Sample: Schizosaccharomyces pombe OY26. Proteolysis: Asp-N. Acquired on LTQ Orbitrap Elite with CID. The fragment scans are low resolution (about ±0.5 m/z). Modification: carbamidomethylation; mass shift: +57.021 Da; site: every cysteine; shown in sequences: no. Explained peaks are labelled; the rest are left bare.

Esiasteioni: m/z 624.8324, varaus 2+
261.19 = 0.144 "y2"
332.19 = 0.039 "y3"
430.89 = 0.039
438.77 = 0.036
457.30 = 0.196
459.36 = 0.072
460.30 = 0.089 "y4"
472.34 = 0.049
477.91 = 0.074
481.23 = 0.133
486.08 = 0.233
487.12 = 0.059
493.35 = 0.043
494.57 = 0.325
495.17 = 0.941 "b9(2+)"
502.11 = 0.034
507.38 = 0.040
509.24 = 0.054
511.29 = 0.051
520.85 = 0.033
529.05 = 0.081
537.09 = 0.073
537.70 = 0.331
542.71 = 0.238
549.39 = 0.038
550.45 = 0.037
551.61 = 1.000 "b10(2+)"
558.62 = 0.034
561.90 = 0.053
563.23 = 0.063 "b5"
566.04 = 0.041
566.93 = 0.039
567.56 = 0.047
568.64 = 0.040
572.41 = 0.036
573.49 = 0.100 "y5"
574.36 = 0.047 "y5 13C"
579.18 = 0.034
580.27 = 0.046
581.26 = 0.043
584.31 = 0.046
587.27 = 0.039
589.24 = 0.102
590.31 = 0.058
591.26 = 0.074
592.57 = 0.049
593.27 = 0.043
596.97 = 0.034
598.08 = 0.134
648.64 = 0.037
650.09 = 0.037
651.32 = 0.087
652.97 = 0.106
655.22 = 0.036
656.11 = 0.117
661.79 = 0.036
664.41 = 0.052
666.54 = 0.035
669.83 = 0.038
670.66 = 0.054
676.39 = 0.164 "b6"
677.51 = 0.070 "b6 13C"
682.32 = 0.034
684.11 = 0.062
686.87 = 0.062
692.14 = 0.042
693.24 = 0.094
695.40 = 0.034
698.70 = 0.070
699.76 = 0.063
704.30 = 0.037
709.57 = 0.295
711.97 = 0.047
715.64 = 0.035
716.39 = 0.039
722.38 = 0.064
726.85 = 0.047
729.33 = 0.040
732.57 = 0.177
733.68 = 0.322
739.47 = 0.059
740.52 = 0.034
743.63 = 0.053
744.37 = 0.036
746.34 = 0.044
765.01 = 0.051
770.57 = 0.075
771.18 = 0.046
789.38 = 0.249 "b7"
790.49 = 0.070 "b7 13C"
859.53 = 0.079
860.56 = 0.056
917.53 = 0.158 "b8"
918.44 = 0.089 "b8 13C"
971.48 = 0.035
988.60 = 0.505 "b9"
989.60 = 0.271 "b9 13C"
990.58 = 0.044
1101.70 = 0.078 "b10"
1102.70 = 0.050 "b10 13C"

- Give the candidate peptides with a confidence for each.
  #1 DRFSGLLQAIE: high, 99%

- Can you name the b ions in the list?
  b5, b6, b7, b8, b9 and b10.

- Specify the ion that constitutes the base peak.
  m/z 551.61: b10(2+), the first 10 residues (DRFSGLLQAI), charge 2+.

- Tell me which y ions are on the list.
  y2, y3, y4 and y5.